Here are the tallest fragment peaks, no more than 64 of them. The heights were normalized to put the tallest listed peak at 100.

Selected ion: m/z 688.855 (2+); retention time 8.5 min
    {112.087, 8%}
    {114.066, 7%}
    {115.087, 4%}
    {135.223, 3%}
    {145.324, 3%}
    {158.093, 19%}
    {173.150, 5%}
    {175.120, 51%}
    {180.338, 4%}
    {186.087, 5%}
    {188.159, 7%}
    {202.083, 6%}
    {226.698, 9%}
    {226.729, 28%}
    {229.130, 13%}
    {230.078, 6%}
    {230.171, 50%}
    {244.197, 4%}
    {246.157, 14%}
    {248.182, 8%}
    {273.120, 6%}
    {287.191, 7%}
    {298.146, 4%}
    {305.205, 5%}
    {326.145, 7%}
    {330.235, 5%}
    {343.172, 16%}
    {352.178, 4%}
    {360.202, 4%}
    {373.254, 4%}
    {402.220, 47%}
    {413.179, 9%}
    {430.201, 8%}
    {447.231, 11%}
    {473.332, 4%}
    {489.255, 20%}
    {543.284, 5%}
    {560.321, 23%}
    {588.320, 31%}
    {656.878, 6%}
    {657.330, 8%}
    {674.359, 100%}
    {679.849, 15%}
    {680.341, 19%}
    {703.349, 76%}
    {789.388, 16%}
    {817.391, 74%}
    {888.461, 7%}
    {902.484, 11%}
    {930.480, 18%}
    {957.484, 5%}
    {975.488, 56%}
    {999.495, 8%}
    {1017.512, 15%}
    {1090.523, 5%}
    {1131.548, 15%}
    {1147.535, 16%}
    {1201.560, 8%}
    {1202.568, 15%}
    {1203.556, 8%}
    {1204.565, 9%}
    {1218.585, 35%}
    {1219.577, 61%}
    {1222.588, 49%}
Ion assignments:
175.120 y1
246.157 y2
360.202 y3
447.231 y4
560.321 y5
674.359 y6
789.388 y7
888.461 y8
975.488 y9
1090.523 y10
287.191 b1
402.220 b2
489.255 b3
588.320 b4
703.349 b5
817.391 b6
930.480 b7
1017.512 b8
1131.548 b9
1202.568 b10
158.093 y1-NH3
229.130 y2-NH3
343.172 y3-NH3
430.201 y4-NH3
543.284 y5-NH3
657.330 y6-NH3
957.484 y9-H2O
999.495 b8-H2O
902.484 a7
679.849 p-H2O^2
680.341 p-NH3^2
186.087 internal NA
202.083 internal SN
230.078 internal DN
273.120 internal SNA
112.087 imm. R-NH3
230.171 tag ion
1203.556 b10+i
1204.565 b10+2i
Top candidate: [TMT6plex]-GDSVDNLSNAR - 99%
PTMs: a TMT 6/10/11-plex tag on the N-terminus
Elemental formula: C52[13C]4H94N17[15N]O22
Calculated monoisotopic mass: 1375.6895 Da
Explained intensity: 74%
Bonds covered: 10 of 10
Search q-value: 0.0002
Observed mass: 1375.695 Da
Order not shown by the fragments: none

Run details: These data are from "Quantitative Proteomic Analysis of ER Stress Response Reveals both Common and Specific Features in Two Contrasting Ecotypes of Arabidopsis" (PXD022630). Organism: Arabidopsis thaliana. The sample: material: whole seedlings. Cleavage enzyme: trypsin. Note that the data were acquired on Q Exactive with HCD fragmentation.